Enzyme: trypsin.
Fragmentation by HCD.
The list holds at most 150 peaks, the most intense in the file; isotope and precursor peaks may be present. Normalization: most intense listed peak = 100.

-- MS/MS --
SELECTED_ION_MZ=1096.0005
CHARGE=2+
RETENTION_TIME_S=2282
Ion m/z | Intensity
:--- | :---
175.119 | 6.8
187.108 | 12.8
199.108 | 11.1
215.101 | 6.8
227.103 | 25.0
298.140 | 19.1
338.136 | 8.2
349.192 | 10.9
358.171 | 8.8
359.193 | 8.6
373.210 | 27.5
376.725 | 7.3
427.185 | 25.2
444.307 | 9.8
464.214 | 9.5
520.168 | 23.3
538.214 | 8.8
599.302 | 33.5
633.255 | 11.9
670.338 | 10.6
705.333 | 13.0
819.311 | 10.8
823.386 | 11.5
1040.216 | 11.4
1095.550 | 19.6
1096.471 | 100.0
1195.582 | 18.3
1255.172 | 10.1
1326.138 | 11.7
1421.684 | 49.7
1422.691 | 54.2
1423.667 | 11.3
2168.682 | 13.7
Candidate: DVEPEAEPEPEADIAPEPEK
Certainty: good, 90%
Elemental formula: C94H143N21O39; Mass error: +0.6 ppm; Explained intensity: 37%; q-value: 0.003; Observed mass: 2189.986 Da; Residues the ladder does not order: D1-V2, E3-E7, P8-E9, P10-I14, P16-E17, P18-K20
Ions assigned: 373.210: y3 +PEK, 599.302: y5 +PE, 670.338: y6 +A, 1195.582: y11, 1421.684: y13 +PE, 215.101: b2 +DV, 187.108: a2, 298.140: int. PEA, 1422.691: y13 iso1